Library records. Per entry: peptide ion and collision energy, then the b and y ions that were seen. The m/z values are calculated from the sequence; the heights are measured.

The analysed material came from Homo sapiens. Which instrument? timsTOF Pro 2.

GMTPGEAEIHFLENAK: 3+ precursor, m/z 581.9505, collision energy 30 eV
290.117 32 b3
429.727 44 y7^2
574.320 35 y5
586.309 32 y10^2
650.830 31 y11^2
679.341 32 y12^2
721.388 24 y6
727.867 100 y13^2
778.391 41 y14^2
843.911 25 y15^2
858.447 17 y7
1100.573 13 y9
1171.611 20 y10
1300.653 16 y11

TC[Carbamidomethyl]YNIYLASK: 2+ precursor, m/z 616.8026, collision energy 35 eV
262.086 37 b2
305.182 29 y3
418.266 20 y4
425.149 30 b3
539.192 40 b4
581.329 37 y5
652.276 26 b5
694.413 30 y6
808.456 100 y7
815.339 20 b6
928.423 36 b7
971.520 44 y8
1086.492 19 b9
1131.550 20 y9

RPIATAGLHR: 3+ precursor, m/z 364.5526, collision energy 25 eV
241.645 21 y4^2
254.161 19 b2
305.687 27 b6^2
312.178 47 y2
327.688 35 y6^2
334.198 20 b7^2
367.245 30 b3
425.262 20 y3
438.282 61 b4
482.283 100 y4
539.330 21 b5
553.320 68 y5
610.367 6 b6
654.368 15 y6
667.389 13 b7
725.405 19 y7
780.473 28 b8
838.489 20 y8
935.542 11 y9

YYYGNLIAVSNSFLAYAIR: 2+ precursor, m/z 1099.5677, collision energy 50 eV
327.134 57 b2
359.240 29 y3
490.197 91 b3
522.303 43 y4
547.219 51 b4
593.341 80 y5
661.262 49 b5
706.425 70 y6
774.346 81 b6
887.430 22 b7
940.525 79 y8
958.467 59 b8
1054.568 9 y9
1057.535 61 b9
1141.600 11 y10
1240.668 64 y11
1311.706 100 y12
1424.790 47 y13

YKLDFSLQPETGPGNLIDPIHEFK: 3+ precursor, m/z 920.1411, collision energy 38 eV
292.166 40 b2
294.181 59 y2
385.713 61 y6^2
443.227 53 y7^2
499.769 64 y8^2
520.277 46 b4
613.332 53 y10^2
667.345 58 b5
690.346 34 b12^2
690.370 49 y12^2
718.880 66 y13^2
754.377 39 b6
769.404 86 y14^2
770.420 26 y6
867.461 43 b7
880.946 74 b16^2
882.452 61 y16^2
885.446 42 y7
937.488 34 b17^2
946.481 43 y17^2
995.002 100 b18^2
995.520 75 b8
998.531 26 y8
1043.528 54 b19^2
1046.539 33 y19^2
1111.615 28 y9
1120.073 38 y20^2
1168.600 47 b21^2
1177.587 48 y21^2
1221.615 15 b10
1225.658 6 y10
1234.129 29 y22^2
1306.655 21 b23^2
1322.663 42 b11
1379.732 26 y12
1537.801 26 y14

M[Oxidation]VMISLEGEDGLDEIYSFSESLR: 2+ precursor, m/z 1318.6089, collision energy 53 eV
247.111 52 b2
288.203 38 y2
375.235 23 y3
378.152 100 b3
491.236 49 b4
504.278 57 y4
578.268 31 b5
591.310 51 y5
691.352 44 b6
738.378 55 y6
820.394 23 b7
825.410 47 y7
877.416 25 b8
988.473 33 y8
1006.458 31 b9
1101.557 19 y9
1121.485 11 b10
1178.507 5 b11
1291.591 20 b12
1345.627 19 y11
1406.618 45 b13
1515.733 30 y13
1535.660 48 b14

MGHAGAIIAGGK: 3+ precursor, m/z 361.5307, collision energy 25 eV
261.156 73 y3
326.128 100 b3
332.193 46 y4
397.165 61 b4
445.277 98 y5
454.187 28 b5
525.224 65 b6
558.361 33 y6
638.308 29 b7

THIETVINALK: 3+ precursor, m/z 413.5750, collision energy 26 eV
331.234 91 y3
352.198 92 b3
445.277 53 y4
481.241 64 b4
558.361 100 y5
582.288 85 b5
657.429 49 y6
681.357 29 b6
794.441 44 b7
1137.663 9 y10